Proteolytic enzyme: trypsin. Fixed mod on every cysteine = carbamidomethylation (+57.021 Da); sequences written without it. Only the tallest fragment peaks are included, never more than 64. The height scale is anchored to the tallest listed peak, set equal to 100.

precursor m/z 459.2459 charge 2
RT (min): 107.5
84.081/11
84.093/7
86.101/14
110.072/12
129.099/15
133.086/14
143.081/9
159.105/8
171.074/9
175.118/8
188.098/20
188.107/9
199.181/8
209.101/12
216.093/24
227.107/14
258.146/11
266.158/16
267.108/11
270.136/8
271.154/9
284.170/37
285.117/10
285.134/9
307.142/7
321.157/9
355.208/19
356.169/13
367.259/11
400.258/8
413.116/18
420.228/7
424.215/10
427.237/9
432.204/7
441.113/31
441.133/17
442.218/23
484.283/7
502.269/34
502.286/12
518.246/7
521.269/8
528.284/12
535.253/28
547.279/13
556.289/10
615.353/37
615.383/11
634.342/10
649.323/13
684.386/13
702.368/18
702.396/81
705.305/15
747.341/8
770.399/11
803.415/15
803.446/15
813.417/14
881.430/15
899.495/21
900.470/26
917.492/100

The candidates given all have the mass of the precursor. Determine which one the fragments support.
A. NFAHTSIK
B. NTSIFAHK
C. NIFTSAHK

Candidate B, NTSIFAHK. Match counts for b and y ions: 1 for A, 8 for B and 4 for C.

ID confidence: 99%
Ions assigned: {"84.08": "imm. K-NH3", "110.07": "imm. H", "129.10": "y1-H2O", "188.11": "a2", "216.09": "b2", "266.16": "y2-H2O", "284.17": "y2", "285.12": "b3-H2O", "355.21": "y3", "356.17": "internal FAH", "502.27": "y4", "615.35": "y5", "634.34": "b6", "684.39": "y6-H2O", "702.40": "y6", "803.45": "y7", "917.49": "precursor"}